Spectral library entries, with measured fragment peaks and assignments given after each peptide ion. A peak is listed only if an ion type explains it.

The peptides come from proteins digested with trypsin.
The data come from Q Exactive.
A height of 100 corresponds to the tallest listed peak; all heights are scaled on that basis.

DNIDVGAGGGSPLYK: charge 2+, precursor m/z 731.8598
{130.09, 5} y1-NH3
{147.11, 4} y1
{157.10, 4} VG internal
{167.08, 4} SP-H2O internal
{185.09, 3} SP internal
{228.13, 4} NI internal
{230.08, 100} b2
{310.18, 11} y2
{315.17, 10} a3
{343.16, 25} b3
{440.17, 4} b4-H2O
{441.16, 6} b4-NH3
{458.19, 29} b4
{520.31, 22} y4
{614.29, 4} b6
{685.31, 4} b7
{778.40, 33} y8
{849.44, 6} y9
{906.46, 51} y10
{1005.54, 10} y11
{1120.55, 21} y12
Probability correct: 99%